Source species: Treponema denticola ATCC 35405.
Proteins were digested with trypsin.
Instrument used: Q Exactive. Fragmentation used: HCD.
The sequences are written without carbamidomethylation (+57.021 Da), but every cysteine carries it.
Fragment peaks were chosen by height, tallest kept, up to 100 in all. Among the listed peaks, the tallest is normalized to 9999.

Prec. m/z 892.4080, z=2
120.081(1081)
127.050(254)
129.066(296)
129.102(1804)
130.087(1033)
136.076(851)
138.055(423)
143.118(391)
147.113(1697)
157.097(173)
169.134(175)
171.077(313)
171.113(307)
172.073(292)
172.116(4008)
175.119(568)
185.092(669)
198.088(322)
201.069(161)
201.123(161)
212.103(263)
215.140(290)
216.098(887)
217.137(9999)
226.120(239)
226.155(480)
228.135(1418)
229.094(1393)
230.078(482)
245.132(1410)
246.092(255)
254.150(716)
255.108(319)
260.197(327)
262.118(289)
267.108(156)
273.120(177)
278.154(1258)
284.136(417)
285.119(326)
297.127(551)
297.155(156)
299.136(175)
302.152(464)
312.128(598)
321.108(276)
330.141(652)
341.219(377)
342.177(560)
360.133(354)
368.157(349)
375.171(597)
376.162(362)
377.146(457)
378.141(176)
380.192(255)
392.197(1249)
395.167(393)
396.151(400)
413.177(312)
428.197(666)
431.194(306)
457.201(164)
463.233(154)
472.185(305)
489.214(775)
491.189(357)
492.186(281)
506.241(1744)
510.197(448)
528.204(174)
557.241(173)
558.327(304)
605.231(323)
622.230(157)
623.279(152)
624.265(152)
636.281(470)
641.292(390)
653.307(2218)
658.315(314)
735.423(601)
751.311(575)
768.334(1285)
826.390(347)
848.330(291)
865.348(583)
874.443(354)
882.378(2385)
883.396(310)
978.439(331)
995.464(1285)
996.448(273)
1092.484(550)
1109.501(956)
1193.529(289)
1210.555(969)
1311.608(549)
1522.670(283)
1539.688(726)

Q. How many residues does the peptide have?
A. Length: 16 residues.

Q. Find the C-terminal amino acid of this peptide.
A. K, lysine.

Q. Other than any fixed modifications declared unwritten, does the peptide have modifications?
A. Negative.

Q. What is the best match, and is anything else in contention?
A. MIGGNTTNLNDFNNMK
Chance of being right: 99%
Competing matches: none found

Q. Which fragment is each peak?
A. y1 (147.113) | y2 (278.154) | y3 (392.197) | y4 (506.241) | y5 (653.307) | y6 (768.334) | y7 (882.378) | y8 (995.464) | y9 (1109.501) | y10 (1210.555) | y11 (1311.608) | y14 (1539.688) | b2 (245.132) | b3 (302.152) | y1-H2O (129.102) | y1-NH3 (130.087) | y3-NH3 (375.171) | y4-NH3 (489.214) | y5-NH3 (636.281) | y6-NH3 (751.311) | y7-NH3 (865.348) | y8-NH3 (978.439) | y9-NH3 (1092.484) | y10-NH3 (1193.529) | y14-NH3 (1522.670) | b6-NH3 (557.241) | a2 (217.137) | precursor-H2O²⁺ (883.396) | int IG-CO (143.118) | int IG (171.113) | int GN (172.073) | int NT-H2O (198.088) | int NT (216.098) | int NL (228.135) | int NN (229.094) | int ND (230.078) | int NM (246.092) | int GNT-H2O (255.108) | int FN (262.118) | int GNT (273.120) | int GGNT (330.141) | int NLN (342.177) | int NNM (360.133) | int FNN (376.162) | int NDF (377.146) | int NLND (457.201) | int NDFN (491.189) | imm. F (120.081)